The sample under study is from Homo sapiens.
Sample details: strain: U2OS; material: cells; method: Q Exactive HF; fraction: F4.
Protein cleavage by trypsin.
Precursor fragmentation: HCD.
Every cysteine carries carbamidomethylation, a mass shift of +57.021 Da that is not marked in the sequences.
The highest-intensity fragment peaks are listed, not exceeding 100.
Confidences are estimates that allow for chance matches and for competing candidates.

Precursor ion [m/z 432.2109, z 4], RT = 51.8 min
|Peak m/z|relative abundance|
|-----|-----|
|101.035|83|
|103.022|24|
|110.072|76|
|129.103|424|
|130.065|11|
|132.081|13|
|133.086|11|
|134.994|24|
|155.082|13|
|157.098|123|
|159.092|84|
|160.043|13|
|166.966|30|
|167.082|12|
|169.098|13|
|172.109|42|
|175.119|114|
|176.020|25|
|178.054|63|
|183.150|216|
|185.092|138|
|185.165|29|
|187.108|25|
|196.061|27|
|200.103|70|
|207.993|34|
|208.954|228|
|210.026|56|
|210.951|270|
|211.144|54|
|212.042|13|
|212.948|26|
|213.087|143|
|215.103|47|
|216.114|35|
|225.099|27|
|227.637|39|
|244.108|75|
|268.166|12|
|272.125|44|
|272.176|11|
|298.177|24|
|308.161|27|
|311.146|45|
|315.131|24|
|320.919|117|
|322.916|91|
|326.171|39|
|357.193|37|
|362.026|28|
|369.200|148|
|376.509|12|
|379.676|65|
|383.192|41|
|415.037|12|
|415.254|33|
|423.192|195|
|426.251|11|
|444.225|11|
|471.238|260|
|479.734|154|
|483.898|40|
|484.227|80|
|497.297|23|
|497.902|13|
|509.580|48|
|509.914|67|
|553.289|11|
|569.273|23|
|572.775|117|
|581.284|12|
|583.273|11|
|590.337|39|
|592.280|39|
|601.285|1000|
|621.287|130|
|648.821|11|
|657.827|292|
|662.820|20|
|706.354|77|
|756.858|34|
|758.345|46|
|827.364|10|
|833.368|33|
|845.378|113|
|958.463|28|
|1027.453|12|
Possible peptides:
  [+43.0058]-GVDPIGWISHHDGHR (firm, 99%)
Modified residues: carbamylation on the N-terminus
Precursor error: +0.8 ppm
Bonds covered: 13 of 14
Protein: Zinc finger protein 226 (ZNF226, Q9NYT6)
Location: 202-216
Measured neutral mass: 1724.814 Da
Annotation:
| m/z | ion |
|---|---|
| 101.035 | b(1)+ |
| 110.072 | H immonium |
| 159.092 | W immonium |
| 172.109 | a(2)+ |
| 175.119 | y(1)+ |
| 183.150 | internal PI-CO |
| 185.092 | internal DP-CO |
| 187.108 | internal VD-CO |
| 200.103 | b(2)+ |
| 211.144 | internal PI |
| 213.087 | internal DP |
| 215.103 | internal VD |
| 216.114 | internal GW-CO |
| 225.099 | internal SH |
| 244.108 | internal GW |
| 268.166 | internal PIG |
| 311.146 | y(5)++ |
| 315.131 | b(3)+ |
| 326.171 | internal DPI |
| 357.193 | internal IGW |
| 369.200 | y(3)+ |
| 379.676 | y(6)++ |
| 383.192 | internal DPIG |
| 423.192 | y(7)++ |
| 444.225 | internal GWIS |
| 471.238 | y(12)+++ |
| 479.734 | y(8)++ |
| 484.227 | y(4)+ |
| 509.580 | y(13)+++ |
| 509.914 | y(13)+++ isotope |
| 572.775 | y(9)++ |
| 592.280 | y(10)-H2O++ |
| 601.285 | y(10)++ |
| 621.287 | y(5)+ |
| 648.821 | y(11)-H2O++ |
| 657.827 | y(11)++ |
| 706.354 | y(12)++ |
| 758.345 | y(6)+ |
| 827.364 | y(7)-H2O+ |
| 845.378 | y(7)+ |
| 958.463 | y(8)+ |